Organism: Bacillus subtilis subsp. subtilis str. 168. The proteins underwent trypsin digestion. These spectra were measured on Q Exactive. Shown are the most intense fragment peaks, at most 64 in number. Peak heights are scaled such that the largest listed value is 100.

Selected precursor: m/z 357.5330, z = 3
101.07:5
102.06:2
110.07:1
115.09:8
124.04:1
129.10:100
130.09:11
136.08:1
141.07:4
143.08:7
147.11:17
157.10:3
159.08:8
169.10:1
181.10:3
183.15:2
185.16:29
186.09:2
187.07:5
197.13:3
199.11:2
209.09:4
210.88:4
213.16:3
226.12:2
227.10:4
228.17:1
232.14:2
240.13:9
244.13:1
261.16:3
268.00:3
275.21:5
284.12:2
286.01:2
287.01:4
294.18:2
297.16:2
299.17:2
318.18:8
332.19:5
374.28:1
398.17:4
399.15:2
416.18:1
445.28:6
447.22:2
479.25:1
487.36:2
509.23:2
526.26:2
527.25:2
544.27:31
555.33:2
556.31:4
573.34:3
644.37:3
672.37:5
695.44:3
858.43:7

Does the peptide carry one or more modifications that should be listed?
None to report.

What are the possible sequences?
IVGEKPEGNK (very high)

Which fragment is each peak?
129.10,y1-H2O
544.27,y5
185.16,a2
147.11,y1
130.09,y1-NH3
318.18,y3
858.43,y8
672.37,y6
398.17,internal-PEGN
213.16,b2
261.16,y2
527.25,y5-NH3
102.06,immonium E
526.26,y5-H2O
284.12,internal-PEG
447.22,y4
479.25,y9^2
244.13,y2-NH3

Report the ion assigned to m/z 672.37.
The annotation at m/z 672.37 is y6, which stands for the last 6 residues (KPEGNK), charge 1+.

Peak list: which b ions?
b2.

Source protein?
Amino-acid carrier protein AlsT (alsT, Q45068), residues 49 to 58.

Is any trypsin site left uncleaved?
No site was missed.